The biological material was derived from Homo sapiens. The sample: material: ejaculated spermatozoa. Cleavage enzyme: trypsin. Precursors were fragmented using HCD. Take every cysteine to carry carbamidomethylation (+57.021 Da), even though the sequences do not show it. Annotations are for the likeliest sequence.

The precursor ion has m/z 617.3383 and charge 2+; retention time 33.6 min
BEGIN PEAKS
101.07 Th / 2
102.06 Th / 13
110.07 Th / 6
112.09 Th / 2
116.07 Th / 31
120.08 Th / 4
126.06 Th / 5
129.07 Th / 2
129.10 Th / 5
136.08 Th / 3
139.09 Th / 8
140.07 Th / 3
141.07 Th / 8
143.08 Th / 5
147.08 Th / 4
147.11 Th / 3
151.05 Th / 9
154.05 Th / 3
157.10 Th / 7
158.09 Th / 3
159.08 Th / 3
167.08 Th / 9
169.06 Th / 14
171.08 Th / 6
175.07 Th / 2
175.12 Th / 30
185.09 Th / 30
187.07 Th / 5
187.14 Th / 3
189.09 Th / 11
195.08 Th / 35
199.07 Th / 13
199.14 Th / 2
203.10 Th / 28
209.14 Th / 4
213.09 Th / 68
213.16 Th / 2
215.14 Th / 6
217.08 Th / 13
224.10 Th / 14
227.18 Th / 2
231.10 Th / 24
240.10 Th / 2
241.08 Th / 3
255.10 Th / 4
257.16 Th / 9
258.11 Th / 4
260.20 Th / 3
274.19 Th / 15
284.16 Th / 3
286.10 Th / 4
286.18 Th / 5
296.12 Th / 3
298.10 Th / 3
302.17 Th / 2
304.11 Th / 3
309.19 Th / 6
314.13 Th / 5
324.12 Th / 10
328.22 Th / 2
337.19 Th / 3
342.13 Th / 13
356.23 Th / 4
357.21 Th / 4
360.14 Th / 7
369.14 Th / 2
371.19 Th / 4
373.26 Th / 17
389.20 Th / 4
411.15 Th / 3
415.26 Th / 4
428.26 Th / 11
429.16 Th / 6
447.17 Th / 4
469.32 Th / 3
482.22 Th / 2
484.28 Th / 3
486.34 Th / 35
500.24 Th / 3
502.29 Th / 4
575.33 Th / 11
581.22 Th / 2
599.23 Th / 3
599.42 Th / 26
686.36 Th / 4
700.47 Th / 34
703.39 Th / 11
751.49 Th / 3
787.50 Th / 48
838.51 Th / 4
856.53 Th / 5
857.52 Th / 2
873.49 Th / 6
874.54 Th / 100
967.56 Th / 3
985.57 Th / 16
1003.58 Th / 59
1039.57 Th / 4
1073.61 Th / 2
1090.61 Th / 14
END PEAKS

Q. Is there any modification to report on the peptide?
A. Yes, it has acetylation on the N-terminus.

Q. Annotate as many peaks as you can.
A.
  175.12 y1
  274.19 y2
  373.26 y3
  486.34 y4
  599.42 y5
  700.47 y6
  787.50 y7
  874.54 y8
  1003.58 y9
  502.29 y9++
  1090.61 y10
  231.10 b2
  360.14 b3
  447.17 b4
  158.09 y1-NH3
  257.16 y2-NH3
  356.23 y3-NH3
  469.32 y4-NH3
  856.53 y8-H2O
  985.57 y9-H2O
  213.09 b2-H2O
  342.13 b3-H2O
  429.16 b4-H2O
  116.07 a1
  203.10 a2
  147.08 internal-SS-CO
  171.08 internal-ST-H2O
  175.07 internal-SS
  187.14 internal-TI-CO
  189.09 internal-ST
  199.07 internal-SE-H2O
  199.14 internal-VV
  213.16 internal-LV
  215.14 internal-TI
  217.08 internal-SE
  227.18 internal-IL
  284.16 internal-STI-H2O
  286.10 internal-SES-H2O
  302.17 internal-STI
  304.11 internal-SES
  328.22 internal-TIL
  389.20 internal-SSTI
  415.26 internal-STIL
  102.06 imm E
  112.09 imm R-NH3

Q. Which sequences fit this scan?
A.
- [Acetyl]-TSESSTILVVR, probability 0.99

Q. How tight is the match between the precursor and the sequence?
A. Calc. m/z 617.3379, error +0.7 ppm.